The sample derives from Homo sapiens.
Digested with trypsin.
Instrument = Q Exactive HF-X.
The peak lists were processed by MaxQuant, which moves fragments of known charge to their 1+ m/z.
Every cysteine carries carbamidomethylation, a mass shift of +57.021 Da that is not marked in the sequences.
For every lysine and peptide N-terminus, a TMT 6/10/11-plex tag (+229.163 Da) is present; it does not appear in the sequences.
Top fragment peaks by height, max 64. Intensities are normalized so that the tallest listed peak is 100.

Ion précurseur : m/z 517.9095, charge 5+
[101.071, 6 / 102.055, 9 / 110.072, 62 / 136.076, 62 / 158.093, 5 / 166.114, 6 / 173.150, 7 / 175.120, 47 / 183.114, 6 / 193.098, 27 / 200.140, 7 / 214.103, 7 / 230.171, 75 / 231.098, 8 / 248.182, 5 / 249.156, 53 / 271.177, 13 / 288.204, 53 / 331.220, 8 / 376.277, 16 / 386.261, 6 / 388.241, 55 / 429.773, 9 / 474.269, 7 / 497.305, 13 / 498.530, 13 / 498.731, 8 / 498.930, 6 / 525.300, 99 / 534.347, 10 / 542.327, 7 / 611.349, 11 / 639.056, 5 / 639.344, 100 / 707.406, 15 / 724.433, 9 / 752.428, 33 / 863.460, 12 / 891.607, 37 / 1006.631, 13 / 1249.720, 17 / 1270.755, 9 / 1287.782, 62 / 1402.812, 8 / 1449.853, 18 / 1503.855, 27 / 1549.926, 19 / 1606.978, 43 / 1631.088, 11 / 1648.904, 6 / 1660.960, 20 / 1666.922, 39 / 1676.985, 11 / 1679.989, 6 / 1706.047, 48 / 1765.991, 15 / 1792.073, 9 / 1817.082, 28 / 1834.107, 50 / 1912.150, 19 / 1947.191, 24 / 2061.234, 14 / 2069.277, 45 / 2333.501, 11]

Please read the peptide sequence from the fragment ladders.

The precursor at m/z 517.9095, charge 5+, has a neutral mass of 2584.511 Da.

From a start of water plus a proton (19.018), the y ions read from the C-terminal end:
y1 376.277: +357.259 = K(+229.16)
y3 534.347: +158.070 = possibly A + S, or G + T
y4 891.607: +357.260 = K(+229.16)
y5 1006.631: +115.024 = D
y7 1249.720: +243.089 = possibly D + Q, or E + N, or G + W
y8 1606.978: +357.258 = K(+229.16)
y9 1706.047: +99.069 = V
y10 1834.107: +128.060 = Q
y11 1947.191: +113.084 = L/I
y12 2061.234: +114.043 = N
Gap between the last y ion and the whole peptide (MH+): 524.28 = residues not identified by this step

The b ladder begins at 1.007 (a proton) and is read from the N-terminus:
b1 331.220: +330.213 = T with the terminal +229.16
b2 388.241: +57.021 = G
b3 525.300: +137.059 = H
b4 639.344: +114.044 = N
b5 752.428: +113.084 = L/I

Sequence with mass gaps: TGHNLQVK<243.089>DK<158.070>K. L is written for L/I.

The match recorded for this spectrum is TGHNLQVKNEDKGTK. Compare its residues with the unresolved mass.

The gap of 243.089 is NE, calculated 243.086.
The gap of 158.070 is GT, calculated 158.069.
Calculated mass 2584.511 Da; observed 2584.511 Da.

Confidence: very strong
Assignments: 376.277 = y1+; 534.347 = y3+; 891.607 = y4+; 1006.631 = y5+; 1249.720 = y7+; 1606.978 = y8+; 1706.047 = y9+; 1834.107 = y10+; 1947.191 = y11+; 2061.234 = y12+; 331.220 = b1+; 388.241 = b2+; 525.300 = b3+; 639.344 = b4+; 752.428 = b5+; 1817.082 = y10-NH3+; 863.460 = b6-NH3+; 497.305 = a3+; 611.349 = a4+; 724.433 = a5+; 101.071 = Q immonium; 102.055 = E immonium; 110.072 = H immonium; 230.171 = tag ion